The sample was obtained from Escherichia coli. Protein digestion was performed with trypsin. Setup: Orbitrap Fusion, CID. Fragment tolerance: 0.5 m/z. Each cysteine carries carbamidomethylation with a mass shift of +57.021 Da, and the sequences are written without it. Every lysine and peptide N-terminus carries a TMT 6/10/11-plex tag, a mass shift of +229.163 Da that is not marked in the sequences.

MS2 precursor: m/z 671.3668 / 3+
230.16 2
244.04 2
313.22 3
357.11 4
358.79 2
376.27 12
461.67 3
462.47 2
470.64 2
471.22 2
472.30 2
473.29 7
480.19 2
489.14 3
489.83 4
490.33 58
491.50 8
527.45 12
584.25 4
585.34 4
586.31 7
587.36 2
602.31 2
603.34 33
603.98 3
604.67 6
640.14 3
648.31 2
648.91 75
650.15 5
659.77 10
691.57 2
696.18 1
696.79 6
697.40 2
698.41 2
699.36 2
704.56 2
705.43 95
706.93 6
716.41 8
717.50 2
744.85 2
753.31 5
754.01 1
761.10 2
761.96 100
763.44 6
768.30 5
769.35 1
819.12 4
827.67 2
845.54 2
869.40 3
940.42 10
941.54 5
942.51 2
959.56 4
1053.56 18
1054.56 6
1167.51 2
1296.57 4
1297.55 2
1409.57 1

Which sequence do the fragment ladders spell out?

From precursor m/z 671.3668 and charge 3+, the neutral mass comes to 2011.079 Da.

y series, C-terminal end first, starting from the mass of water plus a proton (19.018):
y1 376.27: +357.25 = K(+229.16)
y2 490.33: +114.06 = N
y3 603.34: +113.01 = L/I
y4 716.41: +113.07 = L/I
y5 845.54: +129.13 = E
y6 959.56: +114.02 = N
Remaining mass between the last y ion and MH+: 1052.53 = an unresolved gap

b ions: N-terminus first, starting mass one proton (1.007):
b? 768.30: +767.29 = an unresolved gap
b? 869.40: +101.10 = T
b? 940.42: +71.02 = A
b? 1053.56: +113.14 = L/I
b? 1167.51: +113.95 = N
b? 1296.57: +129.06 = E

Result: (767.29 Da)TALNELLNK, incomplete where a mass is shown. Mass does not tell L from I, so L stands for either.

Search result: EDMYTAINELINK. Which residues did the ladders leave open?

767.29 = (tmt)-EDMY (calculated 767.336)
Calculated mass 2011.070 Da; observed 2011.079 Da.

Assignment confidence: confident
Assigned peaks:
y1: 376.27
b6-H2O++: 461.67
y2-H2O: 472.30
y2-NH3: 473.29
y2: 490.33
y2 13C: 491.50
b7++: 527.45
b8++: 584.25
y3-NH3: 586.31
y3-NH3 13C: 587.36
y3: 603.34
b9++: 648.91
b10++: 705.43
y4: 716.41
y4 13C: 717.50
b11++: 761.96
b4: 768.30
b4 13C: 769.35
y5: 845.54
b5: 869.40
b6: 940.42
y6: 959.56
b7: 1053.56
b7 13C: 1054.56
b8: 1167.51
b9: 1296.57
b9 13C: 1297.55